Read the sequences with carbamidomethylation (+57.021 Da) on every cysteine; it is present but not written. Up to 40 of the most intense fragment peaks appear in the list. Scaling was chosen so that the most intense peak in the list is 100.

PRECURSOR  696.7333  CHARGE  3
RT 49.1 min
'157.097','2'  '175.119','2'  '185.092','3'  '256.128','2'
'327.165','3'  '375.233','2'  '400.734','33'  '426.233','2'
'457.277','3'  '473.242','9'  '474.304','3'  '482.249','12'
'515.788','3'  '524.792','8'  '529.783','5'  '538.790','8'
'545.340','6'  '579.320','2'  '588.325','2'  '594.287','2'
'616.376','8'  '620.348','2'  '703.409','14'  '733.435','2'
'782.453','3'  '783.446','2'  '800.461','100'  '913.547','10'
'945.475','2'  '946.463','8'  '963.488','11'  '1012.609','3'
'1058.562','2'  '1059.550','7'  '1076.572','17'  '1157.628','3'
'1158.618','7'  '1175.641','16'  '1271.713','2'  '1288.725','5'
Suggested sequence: QLQIHLDDIVIPSAAVISR - 0.99
Bonds covered: 12 of 18
Neutral mass: 2087.178 Da
Order not fixed by the main ion series: Q1-H5, I17-S18
Fragment annotation:
- 800.46: y8
- 400.73: y8²⁺
- 1076.57: b9
- 1175.64: b10
- 703.41: y7
- 482.25: b8²⁺
- 963.49: b8
- 913.55: y9
- 473.24: b8-H2O²⁺
- 538.79: b9²⁺
- 616.38: y6
- 946.46: b8-NH3
- 1158.62: b10-NH3
- 1059.55: b9-NH3
- 545.34: y5
- 1288.73: b11
- 529.78: b9-H2O²⁺
- 474.30: y4
- 457.28: y9²⁺
- 327.17: int PSAA
- 1157.63: b10-H2O
- 1012.61: y10
- 185.09: int PS
- 782.45: y8-H2O
- 945.48: b8-H2O
- 733.44: b6
- 783.45: y8-H2O M+1
- 588.33: b10²⁺
- 375.23: y3
- 579.32: b10-H2O²⁺
- 426.23: int PSAAV
- 157.10: int PS-CO
- 1058.56: b9-H2O
- 620.35: b5
- 256.13: int PSA
- 175.12: y1

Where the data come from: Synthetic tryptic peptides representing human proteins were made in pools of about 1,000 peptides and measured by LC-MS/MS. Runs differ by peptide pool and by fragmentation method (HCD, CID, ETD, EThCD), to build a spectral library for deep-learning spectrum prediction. Sample conditions: run type: standard; material: synthetic tryptic peptide pool. Instrument used: Orbitrap Fusion ETD. Fragmentation used: HCD. Sample: chemically synthesised peptides.